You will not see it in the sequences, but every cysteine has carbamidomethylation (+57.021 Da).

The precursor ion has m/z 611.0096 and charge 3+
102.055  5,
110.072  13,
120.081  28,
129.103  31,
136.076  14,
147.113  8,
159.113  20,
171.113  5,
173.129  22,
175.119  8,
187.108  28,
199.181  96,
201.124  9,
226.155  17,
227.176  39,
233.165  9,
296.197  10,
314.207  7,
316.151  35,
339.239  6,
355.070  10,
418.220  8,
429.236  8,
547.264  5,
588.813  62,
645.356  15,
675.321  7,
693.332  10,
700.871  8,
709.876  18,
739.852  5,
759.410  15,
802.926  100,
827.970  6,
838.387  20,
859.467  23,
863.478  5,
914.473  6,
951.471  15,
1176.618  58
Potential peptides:
#1 ILSVELPKIYQEGWR (0.99)
Mods: none; Chemical formula: C86H135N21O23; Calculated monoisotopic mass: 1830.0040 Da; Mass error: +1.6 ppm; Cleavages seen: 12 of 14; From protein: DNA replication complex GINS protein PSF3 (GINS3, Q9BRX5)
Explained peaks: {"175.119": "y1", "418.220": "y3", "547.264": "y4", "675.321": "y5", "838.387": "y6", "951.471": "y7", "1176.618": "y9", "588.813": "y9²⁺", "645.356": "y10²⁺", "709.876": "y11²⁺", "759.410": "y12²⁺", "802.926": "y13²⁺", "859.467": "y14²⁺", "227.176": "b2", "314.207": "b3", "700.871": "y11-H2O²⁺", "296.197": "b3-H2O", "199.181": "a2", "159.113": "int. SV-CO", "173.129": "int. LS-CO", "187.108": "int. SV", "201.124": "int. LS", "226.155": "int. PK", "316.151": "int. SVE", "339.239": "int. LPK", "429.236": "int. LSVE", "102.055": "Imm-E", "136.076": "Imm-Y"}

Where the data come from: organism=Homo sapiens. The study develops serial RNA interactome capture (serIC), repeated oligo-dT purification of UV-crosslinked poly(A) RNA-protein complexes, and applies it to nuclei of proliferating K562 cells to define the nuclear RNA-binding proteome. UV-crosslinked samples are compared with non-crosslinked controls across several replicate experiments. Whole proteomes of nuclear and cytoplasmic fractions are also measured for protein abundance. Sample conditions: strain: K562; material: cytoplasmic fraction; extract: total protein; method: nanoLC-MS/MS Q Exactive Plus, data-dependent. Proteins were digested with trypsin. The technique used to fragment the peptides was HCD.